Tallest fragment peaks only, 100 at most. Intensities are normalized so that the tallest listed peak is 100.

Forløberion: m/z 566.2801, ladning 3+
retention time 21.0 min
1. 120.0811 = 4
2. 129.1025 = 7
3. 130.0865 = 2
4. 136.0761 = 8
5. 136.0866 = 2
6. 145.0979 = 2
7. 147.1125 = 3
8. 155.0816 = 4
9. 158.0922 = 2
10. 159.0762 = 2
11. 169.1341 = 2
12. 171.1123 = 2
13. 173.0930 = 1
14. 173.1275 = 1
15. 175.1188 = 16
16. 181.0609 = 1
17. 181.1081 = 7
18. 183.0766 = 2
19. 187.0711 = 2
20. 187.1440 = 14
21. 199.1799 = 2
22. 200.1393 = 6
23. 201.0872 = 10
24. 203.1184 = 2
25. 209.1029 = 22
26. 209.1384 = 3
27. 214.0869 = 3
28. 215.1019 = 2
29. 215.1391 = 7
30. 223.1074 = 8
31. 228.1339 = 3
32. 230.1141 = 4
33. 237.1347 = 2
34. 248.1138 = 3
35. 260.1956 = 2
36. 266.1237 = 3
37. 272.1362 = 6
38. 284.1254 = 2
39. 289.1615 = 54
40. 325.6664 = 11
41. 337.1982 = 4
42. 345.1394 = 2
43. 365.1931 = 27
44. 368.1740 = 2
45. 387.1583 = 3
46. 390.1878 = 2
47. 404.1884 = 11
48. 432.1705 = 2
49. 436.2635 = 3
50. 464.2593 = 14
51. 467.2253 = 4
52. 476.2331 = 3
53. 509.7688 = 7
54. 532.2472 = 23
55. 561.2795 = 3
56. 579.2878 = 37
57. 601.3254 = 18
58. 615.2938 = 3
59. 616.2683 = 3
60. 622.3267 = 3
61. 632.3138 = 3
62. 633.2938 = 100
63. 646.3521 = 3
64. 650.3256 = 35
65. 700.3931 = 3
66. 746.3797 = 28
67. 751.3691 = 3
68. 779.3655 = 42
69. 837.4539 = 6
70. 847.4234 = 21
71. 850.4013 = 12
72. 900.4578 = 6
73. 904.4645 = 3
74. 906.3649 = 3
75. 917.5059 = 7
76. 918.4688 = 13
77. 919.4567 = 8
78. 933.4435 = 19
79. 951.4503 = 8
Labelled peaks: none
Best match: not identified

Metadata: Digestion was done with trypsin. Mass spectrometer: Q Exactive.